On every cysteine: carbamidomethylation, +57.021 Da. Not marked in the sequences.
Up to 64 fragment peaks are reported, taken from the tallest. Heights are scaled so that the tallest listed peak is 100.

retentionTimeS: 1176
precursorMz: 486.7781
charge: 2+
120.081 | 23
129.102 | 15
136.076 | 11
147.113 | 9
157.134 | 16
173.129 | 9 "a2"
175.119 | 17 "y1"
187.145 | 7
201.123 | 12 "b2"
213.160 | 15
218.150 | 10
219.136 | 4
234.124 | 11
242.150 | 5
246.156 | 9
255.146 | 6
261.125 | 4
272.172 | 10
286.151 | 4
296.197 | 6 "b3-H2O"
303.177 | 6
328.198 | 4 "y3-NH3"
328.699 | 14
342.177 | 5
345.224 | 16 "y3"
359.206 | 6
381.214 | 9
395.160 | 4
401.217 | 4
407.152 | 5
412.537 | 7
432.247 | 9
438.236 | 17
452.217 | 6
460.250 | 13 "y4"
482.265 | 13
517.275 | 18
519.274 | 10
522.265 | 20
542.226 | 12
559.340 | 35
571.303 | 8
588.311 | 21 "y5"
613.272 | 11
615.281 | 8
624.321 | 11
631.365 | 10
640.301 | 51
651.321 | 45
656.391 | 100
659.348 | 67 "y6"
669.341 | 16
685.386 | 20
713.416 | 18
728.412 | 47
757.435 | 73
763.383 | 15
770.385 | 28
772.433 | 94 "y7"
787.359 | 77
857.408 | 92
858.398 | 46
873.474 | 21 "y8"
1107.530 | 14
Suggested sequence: VTLAQDLGR
Confidence in the match: firm, 99%
Next best: none close
Mods: none
Intensity explained: 21%
Bond coverage: 7 of 8
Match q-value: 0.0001
Source protein: Brix domain-containing protein (CHLRE_10g450879v5, A0A2K3DB62)
Location: 246-254
Protein's organism: Chlamydomonas reinhardtii
Neutral mass: 971.542 Da
Residues the ladder does not order: L7-G8

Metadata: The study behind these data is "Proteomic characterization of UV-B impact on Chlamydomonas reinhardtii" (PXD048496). The sample derives from Chlamydomonas reinhardtii. Conditions of this sample: material: cells, membrane-enriched pellet; treatment: control (UV-B blocked); time: 16 h; medium: High Salt Medium. The proteins were cleaved with trypsin. The mass spectrometer was Q Exactive HF.